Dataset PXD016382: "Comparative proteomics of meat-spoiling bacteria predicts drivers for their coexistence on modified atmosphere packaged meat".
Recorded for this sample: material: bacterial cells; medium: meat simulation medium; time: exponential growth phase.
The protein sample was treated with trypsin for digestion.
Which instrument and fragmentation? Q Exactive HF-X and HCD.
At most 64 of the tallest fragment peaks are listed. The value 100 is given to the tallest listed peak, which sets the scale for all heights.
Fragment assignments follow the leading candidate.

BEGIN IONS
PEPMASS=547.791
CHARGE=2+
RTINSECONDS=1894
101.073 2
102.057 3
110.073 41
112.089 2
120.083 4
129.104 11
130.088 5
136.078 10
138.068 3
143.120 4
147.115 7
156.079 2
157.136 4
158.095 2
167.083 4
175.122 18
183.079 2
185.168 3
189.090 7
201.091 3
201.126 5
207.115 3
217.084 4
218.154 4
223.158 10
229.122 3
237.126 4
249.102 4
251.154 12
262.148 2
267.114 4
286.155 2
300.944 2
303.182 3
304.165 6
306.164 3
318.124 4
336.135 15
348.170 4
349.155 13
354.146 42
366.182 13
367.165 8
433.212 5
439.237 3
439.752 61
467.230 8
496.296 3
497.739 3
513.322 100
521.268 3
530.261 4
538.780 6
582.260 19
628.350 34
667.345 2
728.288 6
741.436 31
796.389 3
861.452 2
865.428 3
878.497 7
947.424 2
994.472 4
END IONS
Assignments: 101.073 = imm. Q, 102.057 = imm. E, 110.073 = imm. H, 112.089 = imm. R-NH3, 158.095 = y1-NH3, 175.122 = y1, 189.090 = a2, 201.126 = internal-LD-CO, 217.084 = b2, 223.158 = internal-HL-CO, 229.122 = internal-LD, 249.102 = internal-EH-H2O, 251.154 = internal-HL, 267.114 = internal-EH, 286.155 = y2-NH3, 303.182 = y2, 306.164 = y5-NH3^2, 336.135 = b3-H2O, 354.146 = b3, 366.182 = internal-HLD, 439.237 = a4, 439.752 = y7^2, 467.230 = b4, 496.296 = y4-NH3, 513.322 = y4, 538.780 = parent-H2O^2, 582.260 = b5, 628.350 = y5, 741.436 = y6, 878.497 = y7
Candidate sequences:
1. SEHLDPIQR (99%)
Mods: none | Chemical formula: C46H75N15O16 | Intensity explained: 76% | Source protein: asparagine synthase (glutamine-hydrolyzing) (asnB, A0A1D2LRT6) | Species: Brochothrix thermosphacta | Specificity: one end was not made by the enzyme